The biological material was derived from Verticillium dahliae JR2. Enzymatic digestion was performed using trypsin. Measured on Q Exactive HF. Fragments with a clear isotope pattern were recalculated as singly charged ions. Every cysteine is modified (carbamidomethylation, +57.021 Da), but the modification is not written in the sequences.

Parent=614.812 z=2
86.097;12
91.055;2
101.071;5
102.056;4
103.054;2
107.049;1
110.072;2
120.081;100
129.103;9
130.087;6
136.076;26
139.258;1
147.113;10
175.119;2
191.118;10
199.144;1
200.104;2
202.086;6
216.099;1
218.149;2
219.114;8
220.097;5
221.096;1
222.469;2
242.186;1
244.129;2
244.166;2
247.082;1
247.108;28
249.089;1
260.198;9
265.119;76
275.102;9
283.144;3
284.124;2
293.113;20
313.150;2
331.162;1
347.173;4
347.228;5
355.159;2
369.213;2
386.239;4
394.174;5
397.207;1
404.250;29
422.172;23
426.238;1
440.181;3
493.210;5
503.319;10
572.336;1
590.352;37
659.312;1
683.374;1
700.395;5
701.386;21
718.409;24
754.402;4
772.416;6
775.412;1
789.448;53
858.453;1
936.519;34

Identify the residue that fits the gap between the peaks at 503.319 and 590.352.
Difference 87.033, in line with serine (S) (residue mass 87.032).

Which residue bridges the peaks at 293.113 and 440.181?
The spacing comes out at 147.068. That corresponds to phenylalanine (F), residue mass 147.068.

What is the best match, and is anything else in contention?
{"EYFAQSVGSIK": "99%"}

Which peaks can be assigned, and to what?
86.10 = imm L/I; 101.07 = imm Q; 102.06 = a(1); 120.08 = imm F; 129.10 = y(1)-H2O; 130.09 = y(1)-NH3; 136.08 = imm Y; 147.11 = y(1); 191.12 = int FA-CO; 200.10 = int AQ; 216.10 = int QS; 219.11 = int FA; 242.19 = y(2)-H2O; 244.13 = int SVG; 260.20 = y(2); 265.12 = a(2); 275.10 = b(2)-H2O; 293.11 = b(2); 331.16 = int SVGS; 347.17 = int FAQ; 347.23 = y(3); 386.24 = y(4)-H2O; 404.25 = y(4); 422.17 = b(3)-H2O; 440.18 = b(3); 493.21 = b(4)-H2O; 503.32 = y(5); 572.34 = y(6)-H2O; 590.35 = y(6); 700.40 = y(7)-H2O; 701.39 = y(7)-NH3; 718.41 = y(7); 772.42 = y(8)-NH3; 789.45 = y(8); 936.52 = y(9)

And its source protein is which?
RRM domain-containing protein (VDGE_08864, A0A444S5A0), residues 96 to 106; the same sequence is also encoded elsewhere (other genes: 1).

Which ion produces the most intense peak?
m/z 120.081 is due to imm F, that is, the immonium ion of phenylalanine.